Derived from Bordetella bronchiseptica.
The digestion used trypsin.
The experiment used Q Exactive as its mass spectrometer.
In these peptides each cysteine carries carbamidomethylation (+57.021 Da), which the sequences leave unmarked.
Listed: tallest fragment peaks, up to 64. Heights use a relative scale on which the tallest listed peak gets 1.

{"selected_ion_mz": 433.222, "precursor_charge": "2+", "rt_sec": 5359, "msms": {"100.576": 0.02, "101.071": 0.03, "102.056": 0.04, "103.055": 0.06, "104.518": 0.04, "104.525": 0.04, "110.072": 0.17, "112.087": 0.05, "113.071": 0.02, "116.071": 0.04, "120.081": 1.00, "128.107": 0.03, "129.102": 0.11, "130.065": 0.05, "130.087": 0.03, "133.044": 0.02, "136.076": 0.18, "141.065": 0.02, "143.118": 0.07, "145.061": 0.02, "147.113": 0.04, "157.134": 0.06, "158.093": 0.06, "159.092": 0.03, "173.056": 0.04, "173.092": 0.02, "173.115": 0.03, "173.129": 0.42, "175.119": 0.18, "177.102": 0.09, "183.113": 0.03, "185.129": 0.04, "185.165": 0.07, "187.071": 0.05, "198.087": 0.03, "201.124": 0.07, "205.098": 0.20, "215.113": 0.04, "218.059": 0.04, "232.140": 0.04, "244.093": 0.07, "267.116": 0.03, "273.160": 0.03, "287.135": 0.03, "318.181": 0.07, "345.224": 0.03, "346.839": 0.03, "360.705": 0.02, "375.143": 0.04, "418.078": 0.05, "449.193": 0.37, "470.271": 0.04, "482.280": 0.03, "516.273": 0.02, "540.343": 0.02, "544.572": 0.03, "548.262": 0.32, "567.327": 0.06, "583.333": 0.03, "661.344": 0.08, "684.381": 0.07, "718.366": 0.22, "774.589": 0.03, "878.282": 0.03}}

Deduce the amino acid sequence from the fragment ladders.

Precursor m/z = 433.222, charge = 2+, neutral mass = 864.429 Da.

y ions read from the C-terminal end; the starting point is water plus a proton (19.018):
y1 175.119: +156.101 = R
y2 232.140: +57.021 = G
y4 449.193: +217.053 = possibly C(+57.02) + G
y5 548.262: +99.069 = V
y6 661.344: +113.082 = L/I
y7 718.366: +57.022 = G
Mass difference, last y ion to MH+: 147.07 = F

With a proton (1.007) as the starting point, the b ladder from the N-terminus reads:
b2 205.098: +204.091 = possibly F + G
b3 318.181: +113.083 = L/I

These steps get as far as FGLV[gap 217.053]GR, leaving the gaps open. Leu and Ile weigh the same, so both are written L.

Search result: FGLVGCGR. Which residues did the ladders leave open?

217.053 Da is GC[Carbamidomethyl], whose residues add up to 217.052.
Its calculated mass is 864.428 Da, and the precursor gives 864.429.

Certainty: very strong
Peak annotations:
175.119  y1+ +R
232.140  y2+ +G
449.193  y4+ +GC
548.262  y5+ +V
661.344  y6+ +L
718.366  y7+ +G
205.098  b2+ +FG
318.181  b3+ +L
158.093  y1-NH3+
215.113  y2-NH3+
375.143  y3-NH3+
177.102  a2+
218.059  int. GC
112.087  R-NH3 immonium
120.081  F immonium
133.044  C(cam) immonium
Looks chimeric with: SIADGAVTTHLGR, charge 3, m/z 433.23; its peaks: b2+ 201.124, y3+ 345.224, y4+ 482.280, y5+ 583.333, y6+ 684.381